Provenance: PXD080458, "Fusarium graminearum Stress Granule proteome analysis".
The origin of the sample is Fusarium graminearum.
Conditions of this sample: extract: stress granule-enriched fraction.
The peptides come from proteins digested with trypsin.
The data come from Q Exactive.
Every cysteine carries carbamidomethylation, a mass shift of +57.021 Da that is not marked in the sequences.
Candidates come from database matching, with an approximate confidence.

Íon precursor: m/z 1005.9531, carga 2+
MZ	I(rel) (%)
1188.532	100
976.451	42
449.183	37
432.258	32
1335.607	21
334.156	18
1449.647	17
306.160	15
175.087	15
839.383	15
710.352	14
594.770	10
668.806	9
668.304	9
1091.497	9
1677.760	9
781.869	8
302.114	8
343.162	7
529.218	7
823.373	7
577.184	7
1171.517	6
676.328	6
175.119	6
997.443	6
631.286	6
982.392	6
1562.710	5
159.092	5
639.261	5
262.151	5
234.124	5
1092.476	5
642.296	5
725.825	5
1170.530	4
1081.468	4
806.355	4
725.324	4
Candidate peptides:
1) FWDLNFPDHEYDAVSR (confidence 99%)
Mods: none; Chemical formula: C93H123N23O28; Calculated mass: 2009.8908 Da; Precursor error: +0.4 ppm; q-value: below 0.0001; Protein match: End binding 1 protein (FUG_LOCUS103818, A0A1B0P444); Organism: Gibberella zeae; Order not fixed by the main ion series: F1-W2, P7-D8, Y11-D12, A13-V14
Peak assignments:
| m/z | ion |
|---|---|
| 175.12 | y1 |
| 262.15 | y2 |
| 432.26 | y4 |
| 710.35 | y6 |
| 839.38 | y7 |
| 976.45 | y8 |
| 1188.53 | y10 |
| 594.77 | y10²⁺ |
| 1335.61 | y11 |
| 668.30 | y11²⁺ |
| 1449.65 | y12 |
| 725.32 | y12²⁺ |
| 781.87 | y13²⁺ |
| 1677.76 | y14 |
| 334.16 | b2 |
| 449.18 | b3 |
| 823.37 | b6 |
| 1170.53 | y10-H2O |
| 1171.52 | y10-NH3 |
| 806.36 | b6-NH3 |
| 306.16 | a2 |
| 997.44 | precursor-NH3²⁺ |
| 302.11 | internal WD |
| 343.16 | internal DLN |
| 159.09 | imm. W |
| 668.81 | y11²⁺ iso1 |
| 725.83 | y12²⁺ iso1 |